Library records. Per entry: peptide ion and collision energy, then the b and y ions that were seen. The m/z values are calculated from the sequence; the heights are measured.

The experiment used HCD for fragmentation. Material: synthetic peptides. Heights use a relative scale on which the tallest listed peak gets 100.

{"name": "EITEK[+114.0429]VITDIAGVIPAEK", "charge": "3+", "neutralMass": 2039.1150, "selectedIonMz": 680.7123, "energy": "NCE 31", "mass_to_charge": [147.113, 243.134, 276.155, 344.182, 347.193, 392.732, 444.245, 449.274, 464.261, 473.224, 557.329, 572.298, 656.398, 664.359, 692.870, 713.419, 784.456, 814.430, 897.540, 899.501, 927.515, 1012.567, 1028.562, 1113.615, 1143.589, 1226.699, 1325.767, 1384.732], "int": [3, 13, 4, 2, 2, 2, 100, 1, 2, 8, 28, 15, 11, 1, 1, 89, 78, 9, 8, 4, 7, 8, 3, 10, 16, 5, 2, 1], "ion": ["y1", "b2", "y2", "b3", "y3", "y8++", "y4", "y9++", "b7++", "b4", "y5", "b9++", "y6", "b11++", "b12++", "y7", "y8", "b6", "y9", "y16++", "b7", "y10", "b8", "y11", "b9", "y12", "y13", "b12"]}

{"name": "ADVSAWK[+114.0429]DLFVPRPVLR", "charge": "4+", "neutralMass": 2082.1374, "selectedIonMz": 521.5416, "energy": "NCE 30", "mass_to_charge": [175.119, 187.071, 286.140, 369.243, 373.172, 418.777, 444.209, 485.293, 492.311, 547.319, 548.853, 570.998, 600.009, 606.367, 630.288, 633.032, 671.374, 727.436, 820.475, 855.994, 899.510, 987.453], "int": [5, 23, 5, 17, 3, 17, 3, 8, 57, 54, 33, 22, 46, 100, 2, 20, 8, 59, 37, 17, 17, 2], "ion": ["y1", "b2", "b3", "y6++", "b4", "y7++", "b5", "y11+++", "y8++", "y12+++", "y9++", "y13+++", "y14+++", "y10++", "b6", "y15+++", "y16+++", "y11++", "y12++", "y13++", "y14++", "b8"]}

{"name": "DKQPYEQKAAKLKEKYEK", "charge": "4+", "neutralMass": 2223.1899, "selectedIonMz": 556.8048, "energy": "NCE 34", "mass_to_charge": [147.113, 244.129, 276.155, 372.188, 412.729, 439.219, 533.319, 567.314, 568.837, 585.993, 604.356, 618.344, 632.304, 650.355, 668.403, 693.369, 696.356, 732.433, 761.346, 796.954, 824.451, 878.486, 937.535], "int": [58, 72, 14, 50, 7, 22, 8, 12, 12, 7, 33, 100, 7, 8, 22, 8, 27, 10, 5, 28, 22, 27, 13], "ion": ["y1", "b2", "y2", "b3", "y6++", "y3", "y8++", "y4", "y9++", "y14+++", "y10++", "y15+++", "b5", "b16+++", "y11++", "b17+++", "y5", "y12++", "b6", "y13++", "y6", "y14++", "y7"]}

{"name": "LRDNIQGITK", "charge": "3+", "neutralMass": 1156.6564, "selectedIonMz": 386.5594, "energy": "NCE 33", "mass_to_charge": [147.113, 248.160, 250.135, 270.192, 306.677, 361.245, 385.219, 418.266, 499.262, 546.325, 612.346], "int": [26, 34, 1, 4, 2, 3, 13, 28, 100, 6, 12], "ion": ["y1", "y2", "b4++", "b2", "b5++", "y3", "b3", "y4", "b4", "y5", "b5"]}

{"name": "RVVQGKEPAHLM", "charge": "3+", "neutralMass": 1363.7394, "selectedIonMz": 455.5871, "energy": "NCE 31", "mass_to_charge": [150.058, 242.156, 256.177, 263.142, 284.649, 334.714, 355.245, 399.235, 400.201, 413.218, 447.761, 471.238, 483.280, 540.325, 551.809, 568.291, 608.352, 668.420, 697.334, 797.463, 882.450, 965.553], "int": [8, 2, 4, 16, 5, 2, 15, 28, 9, 1, 3, 3, 61, 23, 100, 22, 3, 8, 6, 5, 1, 2], "ion": ["y1", "b4++", "b2", "y2", "y5++", "b6++", "b3", "b7++", "y3", "y7++", "b8++", "y4", "b9++", "b5", "b10++", "y5", "b11++", "b6", "y6", "b7", "y8", "b9"]}

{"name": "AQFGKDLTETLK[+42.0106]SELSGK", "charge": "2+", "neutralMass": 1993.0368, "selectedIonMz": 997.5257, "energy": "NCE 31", "mass_to_charge": [200.103, 204.134, 291.166, 347.171, 404.193, 404.250, 533.293, 620.325, 647.315, 760.399, 790.430, 795.933, 824.444, 897.978, 903.515, 1004.562, 1133.605, 1204.621, 1234.652, 1347.737, 1462.764, 1647.880], "int": [100, 47, 72, 16, 15, 60, 15, 94, 45, 15, 51, 16, 16, 54, 33, 55, 19, 15, 64, 36, 70, 19], "ion": ["b2", "y2", "y3", "b3", "b4", "y4", "y5", "y6", "b6", "b7", "y7", "y14++", "y15++", "y16++", "y8", "y9", "y10", "b11", "y11", "y12", "y13", "y15"]}